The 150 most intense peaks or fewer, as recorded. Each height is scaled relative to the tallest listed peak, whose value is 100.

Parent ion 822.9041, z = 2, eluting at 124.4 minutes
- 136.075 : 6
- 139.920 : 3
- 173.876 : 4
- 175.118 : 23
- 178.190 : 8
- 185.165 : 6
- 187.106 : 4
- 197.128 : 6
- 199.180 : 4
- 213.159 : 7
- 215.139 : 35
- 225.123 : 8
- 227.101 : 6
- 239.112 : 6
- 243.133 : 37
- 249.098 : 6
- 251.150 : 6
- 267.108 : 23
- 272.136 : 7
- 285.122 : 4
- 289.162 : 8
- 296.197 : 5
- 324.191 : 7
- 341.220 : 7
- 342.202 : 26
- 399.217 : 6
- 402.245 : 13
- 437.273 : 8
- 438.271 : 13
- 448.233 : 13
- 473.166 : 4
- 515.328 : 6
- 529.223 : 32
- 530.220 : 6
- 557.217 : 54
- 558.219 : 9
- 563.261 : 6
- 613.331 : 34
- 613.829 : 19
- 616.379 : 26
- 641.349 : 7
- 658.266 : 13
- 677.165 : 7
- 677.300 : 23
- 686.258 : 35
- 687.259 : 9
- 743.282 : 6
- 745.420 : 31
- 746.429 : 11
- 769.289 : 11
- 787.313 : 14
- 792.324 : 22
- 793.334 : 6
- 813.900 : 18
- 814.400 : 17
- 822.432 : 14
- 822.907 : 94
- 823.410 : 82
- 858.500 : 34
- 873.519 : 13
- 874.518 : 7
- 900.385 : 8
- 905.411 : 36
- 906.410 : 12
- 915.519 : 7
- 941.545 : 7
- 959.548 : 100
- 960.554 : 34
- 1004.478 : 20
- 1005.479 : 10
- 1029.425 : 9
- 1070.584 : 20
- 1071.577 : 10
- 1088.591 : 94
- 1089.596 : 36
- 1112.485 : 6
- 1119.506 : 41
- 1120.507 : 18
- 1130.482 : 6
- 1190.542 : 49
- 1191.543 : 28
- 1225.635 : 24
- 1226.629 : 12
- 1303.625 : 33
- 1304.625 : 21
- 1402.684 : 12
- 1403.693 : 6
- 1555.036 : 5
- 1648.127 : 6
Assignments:
- y1+, 175.118
- y2+, 289.162
- y3+, 402.245
- y4+, 515.328
- y5+, 616.379
- y6+, 745.420
- y7+, 858.500
- y8+, 959.548
- y9+, 1088.591
- y10+, 1225.635
- y10++, 613.331
- b4+, 557.217
- b5+, 686.258
- b6+, 787.313
- b7+, 900.385
- b8+, 1029.425
- b9+, 1130.482
- y2-NH3+, 272.136
- y8-H2O+, 941.545
- y9-H2O+, 1070.584
- b6-H2O+, 769.289
- b9-H2O+, 1112.485
- a4+, 529.223
- a5+, 658.266
- parent-H2O++, 813.900
- parent++, 822.907
- TL-H2O internal, 197.128
- TL internal, 215.139
- LE-H2O internal, 225.123
- HE-CO internal, 239.112
- LE internal, 243.133
- HE-H2O internal, 249.098
- LH internal, 251.150
- HE internal, 267.108
- IIN internal, 341.220
- Y immonium, 136.075
- b4+ 13C, 558.219
- y10++ 13C, 613.829
- b5+ 13C, 687.259
- y6+ 13C, 746.429
- parent-H2O++ 13C, 814.400
- parent++ 13C, 823.410
- y8+ 13C, 960.554
- y9+ 13C, 1089.596
- y10+ 13C, 1226.629
Best match: C(+39.99)YLHETLETIINR, probability 70%

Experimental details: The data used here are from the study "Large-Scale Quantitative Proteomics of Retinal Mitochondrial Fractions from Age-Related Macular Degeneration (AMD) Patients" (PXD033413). The sample was obtained from Homo sapiens. The sample was digested using trypsin. The instrument was Orbitrap Fusion Lumos.